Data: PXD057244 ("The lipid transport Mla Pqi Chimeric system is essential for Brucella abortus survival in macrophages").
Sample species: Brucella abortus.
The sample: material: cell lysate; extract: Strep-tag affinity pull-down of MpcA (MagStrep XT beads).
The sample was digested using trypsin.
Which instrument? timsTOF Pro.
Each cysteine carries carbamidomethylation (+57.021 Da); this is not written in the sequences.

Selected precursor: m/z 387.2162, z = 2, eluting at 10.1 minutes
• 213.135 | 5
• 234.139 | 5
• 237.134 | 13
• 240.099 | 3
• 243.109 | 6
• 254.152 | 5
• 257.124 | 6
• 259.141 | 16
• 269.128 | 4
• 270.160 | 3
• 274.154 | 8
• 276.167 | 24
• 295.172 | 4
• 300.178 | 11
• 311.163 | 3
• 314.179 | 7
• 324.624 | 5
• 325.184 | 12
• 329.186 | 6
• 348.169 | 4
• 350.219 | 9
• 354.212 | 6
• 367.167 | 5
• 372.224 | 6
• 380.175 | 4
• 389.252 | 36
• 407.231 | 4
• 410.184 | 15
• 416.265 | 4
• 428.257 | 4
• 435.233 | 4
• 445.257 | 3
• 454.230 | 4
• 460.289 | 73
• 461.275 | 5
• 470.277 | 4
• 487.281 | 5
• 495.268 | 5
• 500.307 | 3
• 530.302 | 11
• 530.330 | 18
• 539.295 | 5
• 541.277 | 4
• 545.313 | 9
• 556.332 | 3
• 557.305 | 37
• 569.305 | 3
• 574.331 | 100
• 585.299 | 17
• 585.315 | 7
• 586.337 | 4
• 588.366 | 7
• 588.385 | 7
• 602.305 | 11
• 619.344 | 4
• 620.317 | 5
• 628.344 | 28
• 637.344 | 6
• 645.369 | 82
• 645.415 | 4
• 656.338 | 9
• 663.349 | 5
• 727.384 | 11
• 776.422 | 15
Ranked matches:
  GAANALTR (99%)
Mods: none
Chemical formula: C31H56N12O11
Theoretical neutral mass: 772.4192 Da
Precursor mass error: -1.7 ppm
Explained intensity: 54%
Backbone bonds with an ion: 5 of 7
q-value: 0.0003
From protein: Protein-export membrane protein SecG (BruAb1_1143, Q57D02)
Neutral mass: 772.418 Da
Order not shown by the fragments: G1-A2, T7-R8
Matched peaks: y5 at 574.331, y6 at 645.369, y4 at 460.289, y5-NH3 at 557.305, y3 at 389.252, y6-NH3 at 628.344, y2 at 276.167, y2-NH3 at 259.141, y6-H2O^2+ at 314.179, int(AAN) at 257.124, y3-NH3 at 372.224